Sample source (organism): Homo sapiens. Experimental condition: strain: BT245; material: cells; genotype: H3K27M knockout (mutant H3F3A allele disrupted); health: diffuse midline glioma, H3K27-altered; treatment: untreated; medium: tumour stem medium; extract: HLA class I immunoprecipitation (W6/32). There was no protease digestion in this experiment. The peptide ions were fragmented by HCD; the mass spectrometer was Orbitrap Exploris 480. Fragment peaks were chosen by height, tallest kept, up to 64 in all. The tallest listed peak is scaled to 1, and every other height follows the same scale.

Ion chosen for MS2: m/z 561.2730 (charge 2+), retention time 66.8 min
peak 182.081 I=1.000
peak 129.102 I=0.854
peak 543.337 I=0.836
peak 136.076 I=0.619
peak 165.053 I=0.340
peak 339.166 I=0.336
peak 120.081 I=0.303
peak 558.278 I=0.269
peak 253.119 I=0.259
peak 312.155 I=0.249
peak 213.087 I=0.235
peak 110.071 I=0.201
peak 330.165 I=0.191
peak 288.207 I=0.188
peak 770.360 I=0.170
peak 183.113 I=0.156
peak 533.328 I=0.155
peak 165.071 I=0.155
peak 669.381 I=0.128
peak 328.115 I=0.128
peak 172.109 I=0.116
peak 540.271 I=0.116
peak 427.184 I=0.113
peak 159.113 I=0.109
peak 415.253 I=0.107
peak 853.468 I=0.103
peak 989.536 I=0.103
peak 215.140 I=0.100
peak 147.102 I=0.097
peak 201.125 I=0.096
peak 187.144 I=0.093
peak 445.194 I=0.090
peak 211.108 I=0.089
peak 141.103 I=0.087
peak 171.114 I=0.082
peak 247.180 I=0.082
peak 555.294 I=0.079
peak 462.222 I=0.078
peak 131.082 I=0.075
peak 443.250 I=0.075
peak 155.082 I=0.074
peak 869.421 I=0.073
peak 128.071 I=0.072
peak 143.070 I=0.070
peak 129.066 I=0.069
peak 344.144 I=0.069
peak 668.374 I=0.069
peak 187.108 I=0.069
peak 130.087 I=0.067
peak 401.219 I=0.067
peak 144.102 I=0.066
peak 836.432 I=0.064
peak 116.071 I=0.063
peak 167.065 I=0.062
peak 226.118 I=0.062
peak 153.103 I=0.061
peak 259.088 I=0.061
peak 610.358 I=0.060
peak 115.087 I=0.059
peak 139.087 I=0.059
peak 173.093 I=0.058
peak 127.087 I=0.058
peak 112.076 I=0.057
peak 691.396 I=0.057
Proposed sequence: LTDIDPDVAY, 99%
Monoisotopic mass: 1120.5288 Da
Explained intensity: 36%
Source protein: Leukotriene A-4 hydrolase (LTA4H, P09960)
Position in protein: 370-379
Taxon: Homo sapiens
Fragment matches: 136.076 immonium Y; 182.081 y1; 187.144 a2; 215.140 b2; 253.119 y2; 312.155 b3-H2O; 328.115 int(DPD); 330.165 b3; 344.144 int(DID); 415.253 a4; 427.184 int(DPDV); 443.250 b4; 445.194 int(TDID); 540.271 b5-H2O; 558.278 b5; 770.360 b7; 869.421 b8